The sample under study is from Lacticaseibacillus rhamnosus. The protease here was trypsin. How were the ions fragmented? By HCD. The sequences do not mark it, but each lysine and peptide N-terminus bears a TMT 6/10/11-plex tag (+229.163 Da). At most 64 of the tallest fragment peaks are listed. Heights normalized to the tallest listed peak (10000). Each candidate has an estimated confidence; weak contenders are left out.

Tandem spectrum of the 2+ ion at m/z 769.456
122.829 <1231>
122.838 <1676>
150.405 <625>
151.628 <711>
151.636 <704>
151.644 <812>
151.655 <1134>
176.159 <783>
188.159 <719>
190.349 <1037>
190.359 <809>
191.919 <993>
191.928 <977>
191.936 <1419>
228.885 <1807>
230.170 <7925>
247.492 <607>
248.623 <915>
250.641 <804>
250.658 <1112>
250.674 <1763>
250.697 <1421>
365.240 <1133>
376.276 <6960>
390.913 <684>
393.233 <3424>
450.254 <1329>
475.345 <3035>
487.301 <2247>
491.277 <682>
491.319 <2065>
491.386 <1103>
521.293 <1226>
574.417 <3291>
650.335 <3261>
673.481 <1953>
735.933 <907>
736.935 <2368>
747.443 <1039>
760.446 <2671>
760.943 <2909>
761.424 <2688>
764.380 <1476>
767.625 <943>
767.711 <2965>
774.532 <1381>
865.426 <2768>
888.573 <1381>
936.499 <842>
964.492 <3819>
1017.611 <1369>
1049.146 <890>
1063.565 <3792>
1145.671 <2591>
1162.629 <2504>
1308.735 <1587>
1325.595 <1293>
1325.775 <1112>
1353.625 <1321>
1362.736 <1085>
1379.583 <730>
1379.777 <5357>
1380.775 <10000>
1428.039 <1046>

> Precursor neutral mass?
1536.897 Da, where the mass equals 2 times (m/z − 1.00728).

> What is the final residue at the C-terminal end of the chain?
Lysine, written K.

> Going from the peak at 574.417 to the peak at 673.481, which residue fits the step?
The step is 99.064; valine (V) has residue mass 99.068 and matches it.

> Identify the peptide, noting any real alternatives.
1. YGAENTVVVK (0.99)

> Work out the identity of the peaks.
230.170 is intact tag; 365.240 is a1; 376.276 is y1; 393.233 is b1; 450.254 is b2; 475.345 is y2; 521.293 is b3; 574.417 is y3; 650.335 is b4; 673.481 is y4; 760.446 is prec-H2O++; 760.943 is prec-NH3++; 764.380 is b5; 774.532 is y5; 865.426 is b6; 888.573 is y6; 936.499 is a7; 964.492 is b7; 1017.611 is y7; 1063.565 is b8; 1145.671 is y9; 1162.629 is b9

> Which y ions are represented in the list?
y1, y2, y3, y4, y5, y6, y7 and y9.